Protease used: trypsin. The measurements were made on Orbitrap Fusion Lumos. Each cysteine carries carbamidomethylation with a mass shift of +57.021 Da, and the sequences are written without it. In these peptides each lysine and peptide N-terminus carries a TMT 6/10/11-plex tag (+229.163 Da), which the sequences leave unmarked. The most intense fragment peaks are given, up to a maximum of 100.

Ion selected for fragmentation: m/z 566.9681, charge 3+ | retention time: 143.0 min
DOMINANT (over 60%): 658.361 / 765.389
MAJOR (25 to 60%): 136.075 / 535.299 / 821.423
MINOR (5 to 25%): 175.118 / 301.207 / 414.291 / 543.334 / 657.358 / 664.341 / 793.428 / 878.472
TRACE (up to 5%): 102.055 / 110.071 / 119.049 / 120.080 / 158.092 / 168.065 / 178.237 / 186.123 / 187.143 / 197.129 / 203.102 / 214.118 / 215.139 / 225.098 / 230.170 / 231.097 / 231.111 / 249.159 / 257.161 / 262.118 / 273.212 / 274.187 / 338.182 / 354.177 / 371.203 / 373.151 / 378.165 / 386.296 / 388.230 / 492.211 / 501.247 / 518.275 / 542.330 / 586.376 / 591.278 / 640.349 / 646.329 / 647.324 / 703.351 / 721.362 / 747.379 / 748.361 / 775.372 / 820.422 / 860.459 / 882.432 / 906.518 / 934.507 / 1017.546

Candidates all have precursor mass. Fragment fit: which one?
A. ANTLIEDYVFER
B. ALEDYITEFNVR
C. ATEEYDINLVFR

The answer is B.

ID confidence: high
Assigned peaks: b4+ 658.361 | y6+ 765.389 | b5+ 821.423 | y4+ 535.299 | immonium Y 136.075 | y5+ 664.341 | a5+ 793.428 | b3+ 543.334 | y7+ 878.472 | b2+ 414.291 | y1+ 175.118 | b1+ 301.207 | immonium F 120.080 | y3+ 388.230 | internal TE 231.097 | tag ion 230.170 | internal TE-CO 203.102 | internal FN 262.118 | y4-NH3+ 518.275 | b6+ 934.507 | y3-NH3+ 371.203 | y2+ 274.187 | b7-H2O+ 1017.546 | y5-H2O+ 646.329 | y6-H2O+ 747.379 | y2-NH3+ 257.161 | internal NV-CO 186.123 | immonium E 102.055 | a1+ 273.212 | internal IT 215.139 | internal IT-CO 187.143 | a6+ 906.518 | y7-H2O+ 860.459 | y6-NH3+ 748.361 | internal TEF 378.165 | internal IT-H2O 197.129 | internal TEFN 492.211 | internal NV 214.118 | y1-NH3+ 158.092 | b4-H2O+ 640.349 | a2+ 386.296